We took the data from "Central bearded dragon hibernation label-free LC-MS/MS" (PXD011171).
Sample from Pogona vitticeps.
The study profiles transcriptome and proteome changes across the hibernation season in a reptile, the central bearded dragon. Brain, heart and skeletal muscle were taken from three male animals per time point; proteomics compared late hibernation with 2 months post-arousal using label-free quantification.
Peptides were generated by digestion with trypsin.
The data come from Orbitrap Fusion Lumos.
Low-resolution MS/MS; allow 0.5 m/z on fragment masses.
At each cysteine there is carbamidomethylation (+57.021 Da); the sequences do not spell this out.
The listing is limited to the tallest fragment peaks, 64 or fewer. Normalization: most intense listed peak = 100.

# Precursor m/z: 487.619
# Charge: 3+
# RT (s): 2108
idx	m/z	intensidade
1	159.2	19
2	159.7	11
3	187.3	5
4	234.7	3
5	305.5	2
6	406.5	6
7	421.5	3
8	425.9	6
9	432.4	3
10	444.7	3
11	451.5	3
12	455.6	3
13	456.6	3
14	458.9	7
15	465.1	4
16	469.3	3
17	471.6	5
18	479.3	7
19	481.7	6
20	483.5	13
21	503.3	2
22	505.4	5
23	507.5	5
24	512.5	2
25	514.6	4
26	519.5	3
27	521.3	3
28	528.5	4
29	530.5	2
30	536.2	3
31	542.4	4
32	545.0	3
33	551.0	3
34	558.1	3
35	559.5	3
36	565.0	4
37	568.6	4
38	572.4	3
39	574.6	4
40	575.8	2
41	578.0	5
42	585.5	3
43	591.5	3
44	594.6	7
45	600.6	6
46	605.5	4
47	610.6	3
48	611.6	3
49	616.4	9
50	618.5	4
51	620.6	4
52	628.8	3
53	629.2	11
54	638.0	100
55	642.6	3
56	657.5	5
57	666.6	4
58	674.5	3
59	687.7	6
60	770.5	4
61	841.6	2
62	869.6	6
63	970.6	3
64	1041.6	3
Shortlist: {"SVSVRKGELVTASK": "confident, 99%"}
PTMs: none
Elemental formula: C62H113N19O21
Monoisotopic mass: 1459.8358 Da
Taxon: Pogona vitticeps
Observed mass: 1459.835 Da
Fragment ions: a2 = 159.2, b2 = 187.3, y3 = 305.5, y4 = 406.5, y5 = 505.4, b5-NH3 = 512.5, b10²⁺ = 528.5, y10²⁺ = 545.0, y11²⁺ = 594.6, y6 = 618.5, y12-H2O²⁺ = 629.2, y12²⁺ = 638.0, b6 = 657.5, y13²⁺ = 687.7